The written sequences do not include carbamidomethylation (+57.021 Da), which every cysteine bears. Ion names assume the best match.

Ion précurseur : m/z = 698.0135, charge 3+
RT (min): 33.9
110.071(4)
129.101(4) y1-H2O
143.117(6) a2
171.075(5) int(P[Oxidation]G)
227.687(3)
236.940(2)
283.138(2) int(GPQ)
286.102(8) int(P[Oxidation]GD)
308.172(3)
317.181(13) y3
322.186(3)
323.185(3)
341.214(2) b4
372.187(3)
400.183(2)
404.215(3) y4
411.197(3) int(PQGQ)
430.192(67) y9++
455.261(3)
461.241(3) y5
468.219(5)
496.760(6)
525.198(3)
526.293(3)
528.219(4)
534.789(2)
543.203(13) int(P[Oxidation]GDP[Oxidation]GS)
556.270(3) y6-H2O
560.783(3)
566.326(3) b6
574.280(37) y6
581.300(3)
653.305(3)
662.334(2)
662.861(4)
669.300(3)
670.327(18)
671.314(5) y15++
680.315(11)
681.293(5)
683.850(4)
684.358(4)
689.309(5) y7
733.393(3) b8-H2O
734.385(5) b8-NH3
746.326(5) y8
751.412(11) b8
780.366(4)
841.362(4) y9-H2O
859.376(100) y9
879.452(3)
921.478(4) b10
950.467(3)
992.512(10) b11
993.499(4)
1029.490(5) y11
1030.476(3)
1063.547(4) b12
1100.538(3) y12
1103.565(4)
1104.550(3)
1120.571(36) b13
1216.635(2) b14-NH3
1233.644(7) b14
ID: GLLGPQGQP[Oxidation]GAAGIP[Oxidation]GDP[Oxidation]GSP[Oxidation]GK - 75%
Observed mass: 2091.019 Da

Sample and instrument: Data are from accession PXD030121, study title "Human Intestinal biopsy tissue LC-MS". The analysed material came from Homo sapiens. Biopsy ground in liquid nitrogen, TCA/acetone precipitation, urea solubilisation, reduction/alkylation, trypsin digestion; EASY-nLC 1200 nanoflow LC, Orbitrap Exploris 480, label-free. Sample conditions: material: colon biopsy tissue; clinical group: severe ulcerative colitis; treatment: none (no infliximab history). For digestion, trypsin was used. Recorded with HCD fragmentation (instrument: Orbitrap Exploris 480).